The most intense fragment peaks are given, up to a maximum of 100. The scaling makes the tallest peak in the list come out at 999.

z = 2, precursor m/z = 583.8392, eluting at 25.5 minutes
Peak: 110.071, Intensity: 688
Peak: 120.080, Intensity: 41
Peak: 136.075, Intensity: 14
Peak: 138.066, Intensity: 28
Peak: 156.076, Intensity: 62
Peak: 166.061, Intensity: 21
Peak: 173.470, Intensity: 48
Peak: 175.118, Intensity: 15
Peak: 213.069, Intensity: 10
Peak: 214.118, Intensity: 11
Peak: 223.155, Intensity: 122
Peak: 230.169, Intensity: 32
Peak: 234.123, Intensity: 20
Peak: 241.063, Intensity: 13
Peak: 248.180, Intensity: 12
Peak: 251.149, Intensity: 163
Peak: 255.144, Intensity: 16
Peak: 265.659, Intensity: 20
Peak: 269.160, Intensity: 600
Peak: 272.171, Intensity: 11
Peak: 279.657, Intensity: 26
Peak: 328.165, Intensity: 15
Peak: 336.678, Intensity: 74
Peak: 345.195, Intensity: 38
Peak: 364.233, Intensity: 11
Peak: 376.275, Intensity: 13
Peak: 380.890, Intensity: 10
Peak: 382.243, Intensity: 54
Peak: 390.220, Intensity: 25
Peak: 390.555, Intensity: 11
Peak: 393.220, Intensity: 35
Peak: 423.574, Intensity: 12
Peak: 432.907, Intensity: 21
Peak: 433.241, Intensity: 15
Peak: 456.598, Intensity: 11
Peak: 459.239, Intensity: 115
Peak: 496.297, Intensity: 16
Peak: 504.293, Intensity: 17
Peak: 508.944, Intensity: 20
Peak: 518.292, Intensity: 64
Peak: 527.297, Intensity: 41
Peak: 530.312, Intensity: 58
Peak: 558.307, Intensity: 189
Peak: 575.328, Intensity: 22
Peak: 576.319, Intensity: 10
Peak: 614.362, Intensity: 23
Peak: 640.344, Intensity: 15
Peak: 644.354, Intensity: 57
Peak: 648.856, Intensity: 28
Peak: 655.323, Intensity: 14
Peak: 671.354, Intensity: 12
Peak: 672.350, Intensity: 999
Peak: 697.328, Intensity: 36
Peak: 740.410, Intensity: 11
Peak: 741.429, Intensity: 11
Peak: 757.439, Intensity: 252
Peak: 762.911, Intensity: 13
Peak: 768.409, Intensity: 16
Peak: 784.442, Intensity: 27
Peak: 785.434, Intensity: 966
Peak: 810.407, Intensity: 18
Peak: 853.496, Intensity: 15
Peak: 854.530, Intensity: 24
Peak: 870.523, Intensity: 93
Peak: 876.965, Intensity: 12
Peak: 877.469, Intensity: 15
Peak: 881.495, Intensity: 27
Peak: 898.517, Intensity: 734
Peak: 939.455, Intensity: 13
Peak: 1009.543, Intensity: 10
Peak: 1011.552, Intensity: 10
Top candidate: [+229.1629]-N[+0.9840]NVNILHI (0.70); alternatively [+229.1629]-NN[+0.9840]VNILHI (0.30)
The peaks do not settle the modification site.
Source protein: Carboxylic ester hydrolase (CTHT_0020750, G0S3E7) | Neutral mass: 1165.664 Da
Assigned peaks for the first candidate: 110.071 -> imm. H | 214.118 -> int(NV) | 230.169 -> tag ion | 251.149 -> y(2)-H2O | 269.160 -> y(2) | 345.195 -> b(1) | 364.233 -> y(3)-H2O | 382.243 -> y(3) | 459.239 -> b(2) | 518.292 -> b(7)^2 | 530.312 -> a(3) | 558.307 -> b(3) | 575.328 -> precursor-NH3^2 | 644.354 -> a(4) | 655.323 -> b(4)-NH3 | 672.350 -> b(4) | 757.439 -> a(5) | 768.409 -> b(5)-NH3 | 785.434 -> b(5) | 870.523 -> a(6) | 881.495 -> b(6)-NH3 | 898.517 -> b(6)

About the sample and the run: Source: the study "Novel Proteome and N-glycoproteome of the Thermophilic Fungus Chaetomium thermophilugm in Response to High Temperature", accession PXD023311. Sampled organism(s): Thermochaetoides thermophila. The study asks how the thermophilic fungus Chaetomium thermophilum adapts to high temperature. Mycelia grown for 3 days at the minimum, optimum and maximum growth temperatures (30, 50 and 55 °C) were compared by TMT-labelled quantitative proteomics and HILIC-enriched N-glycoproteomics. Digestion: trypsin. How were the spectra acquired? On Q Exactive Plus, using HCD.